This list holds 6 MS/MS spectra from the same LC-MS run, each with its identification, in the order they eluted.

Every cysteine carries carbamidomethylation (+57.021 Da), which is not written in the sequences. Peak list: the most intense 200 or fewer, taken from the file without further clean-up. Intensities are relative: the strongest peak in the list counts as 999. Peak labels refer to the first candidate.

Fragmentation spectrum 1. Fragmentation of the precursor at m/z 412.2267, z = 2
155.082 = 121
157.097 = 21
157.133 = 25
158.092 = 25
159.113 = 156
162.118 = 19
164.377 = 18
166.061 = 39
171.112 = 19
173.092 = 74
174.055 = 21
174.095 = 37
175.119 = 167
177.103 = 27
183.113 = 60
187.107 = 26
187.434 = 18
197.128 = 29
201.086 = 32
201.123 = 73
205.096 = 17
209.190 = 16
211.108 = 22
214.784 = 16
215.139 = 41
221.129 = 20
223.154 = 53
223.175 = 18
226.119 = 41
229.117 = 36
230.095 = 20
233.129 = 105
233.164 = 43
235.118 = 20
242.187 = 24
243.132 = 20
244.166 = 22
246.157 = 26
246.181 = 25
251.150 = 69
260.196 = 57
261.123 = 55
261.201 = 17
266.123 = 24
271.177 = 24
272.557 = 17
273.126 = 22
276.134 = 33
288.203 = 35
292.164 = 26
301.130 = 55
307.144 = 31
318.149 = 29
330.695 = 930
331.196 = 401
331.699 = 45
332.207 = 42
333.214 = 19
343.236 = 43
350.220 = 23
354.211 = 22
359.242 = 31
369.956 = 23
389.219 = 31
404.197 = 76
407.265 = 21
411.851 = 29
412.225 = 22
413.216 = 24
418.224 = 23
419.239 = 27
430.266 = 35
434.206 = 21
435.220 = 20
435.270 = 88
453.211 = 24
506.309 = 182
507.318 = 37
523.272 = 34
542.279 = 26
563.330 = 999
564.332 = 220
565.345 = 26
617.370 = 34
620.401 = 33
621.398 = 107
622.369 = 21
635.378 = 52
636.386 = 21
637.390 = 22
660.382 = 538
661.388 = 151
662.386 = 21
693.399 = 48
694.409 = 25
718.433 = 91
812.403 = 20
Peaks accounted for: 155.082 [internal-PG], 158.092 [y1-NH3], 175.119 [y1], 226.119 [internal-PGA], 233.129 [a2], 261.123 [b2], 271.177 [y2-NH3], 276.134 [internal-GAF], 288.203 [y2], 330.695 [y6^2], 331.196 [y6^2 iso1], 331.699 [y6^2 iso2], 389.219 [internal-GAFL], 412.225 [parent^2], 435.270 [y3], 506.309 [y4], 563.330 [y5], 564.332 [y5 iso1], 660.382 [y6], 661.388 [y6 iso1], 662.386 [y6 iso2]
Candidate sequences:
* YPGAFLR (secure, 99%)
Modifications: none
Calculated mass: 822.4388 Da
Order not fixed by the main ion series: none

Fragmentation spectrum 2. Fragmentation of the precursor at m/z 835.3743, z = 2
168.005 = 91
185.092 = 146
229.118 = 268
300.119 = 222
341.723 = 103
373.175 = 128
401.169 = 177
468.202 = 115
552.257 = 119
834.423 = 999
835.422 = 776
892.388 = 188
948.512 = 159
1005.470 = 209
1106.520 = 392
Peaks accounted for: 185.092 [b2], 229.118 [internal-EV], 300.119 [b3], 373.175 [y3-H2O], 401.169 [b4], 892.388 [y8], 1005.470 [y9], 1106.520 [y10]
Candidate sequences:
* SPDTYTIEVTGDEDK (probable, 90%)
Modifications: none
Calculated mass: 1668.7366 Da
Order not fixed by the main ion series: S1-P2, E8-K15

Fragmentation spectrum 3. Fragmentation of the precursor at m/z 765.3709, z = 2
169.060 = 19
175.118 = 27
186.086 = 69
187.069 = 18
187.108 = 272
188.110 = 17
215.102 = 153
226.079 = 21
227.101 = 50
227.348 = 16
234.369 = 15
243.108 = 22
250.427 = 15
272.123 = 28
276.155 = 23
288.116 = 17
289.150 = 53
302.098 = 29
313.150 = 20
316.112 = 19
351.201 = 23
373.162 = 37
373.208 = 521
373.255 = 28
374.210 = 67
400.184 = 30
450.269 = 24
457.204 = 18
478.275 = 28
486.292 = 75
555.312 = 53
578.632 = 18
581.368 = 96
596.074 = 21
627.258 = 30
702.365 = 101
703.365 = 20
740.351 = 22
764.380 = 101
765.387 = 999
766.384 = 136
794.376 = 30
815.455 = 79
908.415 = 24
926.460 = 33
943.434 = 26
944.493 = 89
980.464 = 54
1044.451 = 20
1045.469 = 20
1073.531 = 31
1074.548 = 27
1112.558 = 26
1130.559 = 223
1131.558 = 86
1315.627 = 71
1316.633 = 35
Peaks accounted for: 169.060 [internal-GE-H2O], 186.086 [internal-GQ], 187.069 [internal-GE], 187.108 [a2], 188.110 [a2 iso1], 215.102 [b2], 227.101 [internal-PE], 243.108 [internal-GQG], 272.123 [b3], 276.155 [y2], 316.112 [internal-GEE], 373.208 [y3], 374.210 [y3 iso1], 400.184 [b4], 457.204 [b5], 486.292 [y4], 702.365 [y6], 703.365 [y6 iso1], 815.455 [y7], 944.493 [y8], 1044.451 [b10], 1073.531 [y9], 1112.558 [y10-H2O], 1130.559 [y10], 1131.558 [y10 iso1], 1315.627 [y12], 1316.633 [y12 iso1]
Candidate sequences:
* DVGQGEELSEIPEK (secure, 99%)
Modifications: none
Calculated mass: 1528.7257 Da
Order not fixed by the main ion series: D1-V2, S9-E10, E13-K14

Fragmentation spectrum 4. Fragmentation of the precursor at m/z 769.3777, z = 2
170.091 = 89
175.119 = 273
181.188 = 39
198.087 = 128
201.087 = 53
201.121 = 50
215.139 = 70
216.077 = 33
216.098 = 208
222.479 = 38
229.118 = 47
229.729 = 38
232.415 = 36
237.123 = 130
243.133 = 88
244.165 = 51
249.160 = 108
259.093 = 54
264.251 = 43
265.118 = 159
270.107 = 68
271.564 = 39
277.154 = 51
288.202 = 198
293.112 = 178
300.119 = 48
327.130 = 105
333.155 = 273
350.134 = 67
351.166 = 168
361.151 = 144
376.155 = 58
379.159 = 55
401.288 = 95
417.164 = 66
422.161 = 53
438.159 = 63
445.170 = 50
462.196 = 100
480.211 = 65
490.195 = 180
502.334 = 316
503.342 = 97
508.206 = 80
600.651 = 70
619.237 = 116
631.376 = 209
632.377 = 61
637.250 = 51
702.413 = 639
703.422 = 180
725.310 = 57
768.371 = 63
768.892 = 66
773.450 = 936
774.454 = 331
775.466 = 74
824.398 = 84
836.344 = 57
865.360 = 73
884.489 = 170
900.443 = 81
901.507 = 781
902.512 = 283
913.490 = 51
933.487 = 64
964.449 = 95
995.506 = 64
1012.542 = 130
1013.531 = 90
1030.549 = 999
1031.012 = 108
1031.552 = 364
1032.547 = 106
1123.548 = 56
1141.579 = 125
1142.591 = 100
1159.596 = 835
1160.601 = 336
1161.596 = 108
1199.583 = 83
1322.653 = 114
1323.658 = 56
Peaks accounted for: 175.119 [y1], 198.087 [b3-H2O], 201.087 [internal-AE], 215.139 [internal-TI], 216.098 [b3], 237.123 [internal-TY-CO], 259.093 [internal-EE], 265.118 [internal-TY], 288.202 [y2], 293.112 [internal-YE], 351.166 [a4], 361.151 [b4-H2O], 379.159 [b4], 401.288 [y3], 480.211 [a5], 490.195 [b5-H2O], 502.334 [y4], 503.342 [y4 iso1], 508.206 [b5], 619.237 [b6-H2O], 631.376 [y5], 632.377 [y5 iso1], 637.250 [b6], 702.413 [y6], 703.422 [y6 iso1], 773.450 [y7], 774.454 [y7 iso1], 836.344 [b8], 884.489 [y8-NH3], 901.507 [y8], 902.512 [y8 iso1], 1012.542 [y9-H2O], 1013.531 [y9-NH3], 1030.549 [y9], 1031.552 [y9 iso1], 1032.547 [y9 iso2], 1141.579 [y10-H2O], 1142.591 [y10-H2O iso1], 1159.596 [y10], 1160.601 [y10 iso1], 1161.596 [y10 iso2], 1322.653 [y11], 1323.658 [y11 iso1]
Candidate sequences:
* GGTYEEQAAETILR (secure, 99%)
Modifications: none
Calculated mass: 1536.7420 Da
Order not fixed by the main ion series: G1-T3

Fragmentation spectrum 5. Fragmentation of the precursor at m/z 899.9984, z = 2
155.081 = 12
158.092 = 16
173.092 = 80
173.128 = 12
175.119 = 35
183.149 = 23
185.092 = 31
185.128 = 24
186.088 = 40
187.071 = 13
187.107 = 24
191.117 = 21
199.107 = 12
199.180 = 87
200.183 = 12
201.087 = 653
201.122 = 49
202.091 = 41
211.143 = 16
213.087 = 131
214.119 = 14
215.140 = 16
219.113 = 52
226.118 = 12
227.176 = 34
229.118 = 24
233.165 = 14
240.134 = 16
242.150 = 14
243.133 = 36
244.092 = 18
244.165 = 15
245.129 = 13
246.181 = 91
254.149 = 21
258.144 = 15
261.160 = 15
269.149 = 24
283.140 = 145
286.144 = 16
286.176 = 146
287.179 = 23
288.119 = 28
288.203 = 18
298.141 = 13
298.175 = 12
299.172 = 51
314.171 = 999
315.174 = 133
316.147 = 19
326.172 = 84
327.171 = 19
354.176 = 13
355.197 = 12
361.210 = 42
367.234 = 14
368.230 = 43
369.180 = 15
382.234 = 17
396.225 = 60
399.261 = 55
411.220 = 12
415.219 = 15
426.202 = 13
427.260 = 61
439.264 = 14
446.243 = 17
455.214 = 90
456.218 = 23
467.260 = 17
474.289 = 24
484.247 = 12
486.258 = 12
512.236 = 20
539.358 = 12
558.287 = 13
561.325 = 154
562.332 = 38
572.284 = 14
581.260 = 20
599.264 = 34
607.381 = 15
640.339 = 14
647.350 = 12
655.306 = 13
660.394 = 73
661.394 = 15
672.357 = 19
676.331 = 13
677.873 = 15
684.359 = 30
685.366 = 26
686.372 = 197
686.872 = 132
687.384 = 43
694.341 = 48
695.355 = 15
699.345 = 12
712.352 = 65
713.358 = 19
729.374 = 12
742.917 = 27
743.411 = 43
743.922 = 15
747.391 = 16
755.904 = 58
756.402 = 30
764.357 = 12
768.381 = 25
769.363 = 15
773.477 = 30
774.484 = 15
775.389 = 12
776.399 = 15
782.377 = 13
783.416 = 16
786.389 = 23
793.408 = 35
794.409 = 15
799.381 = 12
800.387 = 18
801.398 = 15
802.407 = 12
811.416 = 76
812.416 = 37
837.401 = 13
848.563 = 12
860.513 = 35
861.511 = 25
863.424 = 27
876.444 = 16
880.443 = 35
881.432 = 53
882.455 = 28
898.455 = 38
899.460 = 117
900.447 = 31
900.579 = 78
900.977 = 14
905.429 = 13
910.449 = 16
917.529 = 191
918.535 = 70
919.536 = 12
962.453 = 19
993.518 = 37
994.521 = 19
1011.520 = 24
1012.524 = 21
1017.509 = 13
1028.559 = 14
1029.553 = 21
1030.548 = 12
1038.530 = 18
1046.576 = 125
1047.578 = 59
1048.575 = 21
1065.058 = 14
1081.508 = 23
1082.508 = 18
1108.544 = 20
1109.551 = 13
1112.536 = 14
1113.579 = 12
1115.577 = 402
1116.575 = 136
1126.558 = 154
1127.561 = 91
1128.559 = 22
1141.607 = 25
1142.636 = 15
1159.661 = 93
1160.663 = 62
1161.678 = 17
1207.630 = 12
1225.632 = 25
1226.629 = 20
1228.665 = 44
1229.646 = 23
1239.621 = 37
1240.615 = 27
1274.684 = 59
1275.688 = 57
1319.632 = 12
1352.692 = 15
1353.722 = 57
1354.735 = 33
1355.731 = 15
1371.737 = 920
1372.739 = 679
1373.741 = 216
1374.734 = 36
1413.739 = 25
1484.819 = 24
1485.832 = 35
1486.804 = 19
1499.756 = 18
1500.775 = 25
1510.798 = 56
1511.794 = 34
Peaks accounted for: 173.092 [a2], 173.128 [internal-SL-CO], 183.149 [internal-IP-CO], 185.092 [internal-PD-CO], 187.071 [internal-EG], 187.107 [internal-VS], 199.180 [internal-II-CO], 200.183 [internal-II-CO iso1], 201.087 [b2], 201.122 [internal-SL], 202.091 [b2 iso1], 211.143 [internal-IP], 213.087 [internal-PD], 215.140 [internal-EI-CO], 227.176 [internal-II], 229.118 [internal-DL], 240.134 [internal-GSL-H2O], 243.133 [internal-EI], 246.181 [y2], 258.144 [internal-GSL], 286.176 [a3], 287.179 [a3 iso1], 314.171 [b3], 315.174 [b3 iso1], 326.172 [internal-IPD], 361.210 [y3], 399.261 [a4], 415.219 [internal-VSID], 427.260 [b4], 455.214 [internal-PDLE], 456.218 [internal-PDLE iso1], 474.289 [y4], 512.236 [internal-PDLEG], 561.325 [y5], 562.332 [y5 iso1], 599.264 [internal-PDLEGS], 660.394 [y6], 661.394 [y6 iso1], 686.372 [y13^2], 686.872 [y13^2 iso1], 742.917 [y14^2], 773.477 [y7], 774.484 [y7 iso1], 860.513 [y8], 861.511 [y8 iso1], 917.529 [y9], 918.535 [y9 iso1], 919.536 [y9 iso2], 1028.559 [y10-H2O], 1029.553 [y10-NH3], 1030.548 [y10-NH3 iso1], 1046.576 [y10], 1047.578 [y10 iso1], 1048.575 [y10 iso2], 1142.636 [y11-NH3], 1159.661 [y11], 1160.663 [y11 iso1], 1274.684 [y12], 1275.688 [y12 iso1], 1353.722 [y13-H2O], 1354.735 [y13-H2O iso1], 1355.731 [y13-H2O iso2], 1371.737 [y13], 1372.739 [y13 iso1], 1373.741 [y13 iso2], 1374.734 [y13 iso3], 1484.819 [y14], 1485.832 [y14 iso1]
Candidate sequences:
* AEIIPDLEGSLVSIDVK at M+1 (secure, 99%)
Modifications: none
Calculated mass: 1796.9771 Da
Order not fixed by the main ion series: A1-E2, V16-K17

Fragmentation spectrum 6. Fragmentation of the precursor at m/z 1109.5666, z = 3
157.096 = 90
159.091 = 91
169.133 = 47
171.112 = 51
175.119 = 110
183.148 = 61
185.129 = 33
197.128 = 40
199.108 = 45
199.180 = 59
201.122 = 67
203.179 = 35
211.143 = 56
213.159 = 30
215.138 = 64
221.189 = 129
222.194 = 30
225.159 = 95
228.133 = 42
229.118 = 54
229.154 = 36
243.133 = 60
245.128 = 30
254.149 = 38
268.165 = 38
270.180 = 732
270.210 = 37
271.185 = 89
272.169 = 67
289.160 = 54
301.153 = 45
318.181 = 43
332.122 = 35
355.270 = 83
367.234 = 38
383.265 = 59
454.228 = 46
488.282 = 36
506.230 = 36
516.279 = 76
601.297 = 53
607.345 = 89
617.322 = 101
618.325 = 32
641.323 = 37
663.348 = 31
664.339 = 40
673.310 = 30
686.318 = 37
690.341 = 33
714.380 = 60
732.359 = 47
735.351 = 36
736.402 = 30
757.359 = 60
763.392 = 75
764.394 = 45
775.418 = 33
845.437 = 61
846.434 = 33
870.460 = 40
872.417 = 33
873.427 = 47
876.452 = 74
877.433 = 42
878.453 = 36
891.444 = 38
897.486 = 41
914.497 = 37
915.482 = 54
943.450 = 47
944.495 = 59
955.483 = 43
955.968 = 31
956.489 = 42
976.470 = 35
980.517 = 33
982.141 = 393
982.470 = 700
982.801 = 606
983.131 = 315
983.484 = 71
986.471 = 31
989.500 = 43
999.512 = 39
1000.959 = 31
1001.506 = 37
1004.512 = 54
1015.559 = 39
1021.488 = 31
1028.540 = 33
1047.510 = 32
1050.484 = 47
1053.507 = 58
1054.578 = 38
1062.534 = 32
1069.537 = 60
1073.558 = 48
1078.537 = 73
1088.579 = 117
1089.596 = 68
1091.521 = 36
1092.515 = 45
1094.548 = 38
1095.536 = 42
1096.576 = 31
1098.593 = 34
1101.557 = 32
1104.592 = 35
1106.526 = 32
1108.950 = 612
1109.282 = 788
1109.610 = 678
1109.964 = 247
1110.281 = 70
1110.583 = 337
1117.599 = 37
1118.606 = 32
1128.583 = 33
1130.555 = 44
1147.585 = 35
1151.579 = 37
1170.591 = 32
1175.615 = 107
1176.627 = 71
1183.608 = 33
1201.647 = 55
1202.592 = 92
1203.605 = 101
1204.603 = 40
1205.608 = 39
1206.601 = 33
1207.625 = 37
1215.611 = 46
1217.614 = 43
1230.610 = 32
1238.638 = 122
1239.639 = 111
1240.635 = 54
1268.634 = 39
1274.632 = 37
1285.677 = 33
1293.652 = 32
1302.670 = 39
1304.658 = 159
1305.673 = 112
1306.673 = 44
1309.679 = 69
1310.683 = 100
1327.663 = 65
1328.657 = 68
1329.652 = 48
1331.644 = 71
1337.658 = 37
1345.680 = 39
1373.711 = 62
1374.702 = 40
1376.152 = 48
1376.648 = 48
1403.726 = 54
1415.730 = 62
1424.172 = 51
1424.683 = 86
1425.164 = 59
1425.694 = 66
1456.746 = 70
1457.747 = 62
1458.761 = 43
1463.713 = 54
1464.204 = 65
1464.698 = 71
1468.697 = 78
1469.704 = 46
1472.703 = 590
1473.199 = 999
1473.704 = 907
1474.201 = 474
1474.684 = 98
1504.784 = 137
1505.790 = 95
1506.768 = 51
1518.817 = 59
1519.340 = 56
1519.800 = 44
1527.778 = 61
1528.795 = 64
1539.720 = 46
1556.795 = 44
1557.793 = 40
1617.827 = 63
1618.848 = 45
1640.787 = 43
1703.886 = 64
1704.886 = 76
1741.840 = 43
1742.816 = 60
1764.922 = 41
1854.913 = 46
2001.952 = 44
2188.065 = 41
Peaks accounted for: 157.096 [b2], 159.091 [W immonium], 175.119 [y1], 270.180 [b3], 271.185 [b3 iso1], 355.270 [a4], 383.265 [b4], 488.282 [y4], 617.322 [y5], 618.325 [y5 iso1], 686.318 [internal-PPSQFE], 732.359 [y6], 845.437 [y7], 846.434 [y7 iso1], 944.495 [y8], 989.500 [b18-H2O^2], 1001.506 [y17^2], 1073.558 [y9], 1094.548 [y18^2], 1202.592 [y10], 1203.605 [y10 iso1], 1204.603 [y10 iso2], 1205.608 [y10 iso3], 1331.644 [y11], 1424.172 [y24^2], 1424.683 [y24^2 iso1], 1463.713 [y25-H2O^2], 1464.204 [y25-H2O^2 iso1], 1464.698 [y25-H2O^2 iso2], 1468.697 [y12], 1469.704 [y12 iso1], 1472.703 [y25^2], 1473.199 [y25^2 iso1], 1473.704 [y25^2 iso2], 1474.201 [y25^2 iso3], 1539.720 [y13], 1640.787 [y14], 1741.840 [y15], 1854.913 [y16], 2001.952 [y17], 2188.065 [y18]
Candidate sequences:
* GVLIPPSQFEAWFLTTAHEEEVIDEALER (probable, 90%)
Modifications: none
Calculated mass: 3325.6507 Da
Order not fixed by the main ion series: G1-V2, P6-A11, A26-E28

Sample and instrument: organism=Aquifex aeolicus. Shotgun proteomic profiling of the chemolithoautotrophic hyperthermophile Aquifex aeolicus grown on hydrogen, thiosulfate and CO2, to check which carbon fixation enzymes (reverse TCA cycle, putative Wood-Ljungdahl-like pathway) are produced. These two runs are duplicate total-protein extracts prepared with the S-Trap method; there is no experimental contrast. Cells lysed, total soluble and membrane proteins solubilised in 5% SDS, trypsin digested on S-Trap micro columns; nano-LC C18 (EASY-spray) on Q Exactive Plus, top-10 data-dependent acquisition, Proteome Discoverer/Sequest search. The sample: strain: VF5; material: cells; medium: SME mineral medium with thiosulfate under H2/CO2; time: late exponential phase; extract: total protein extract (5% SDS), S-Trap digestion. The digestion used trypsin. Acquired with HCD fragmentation.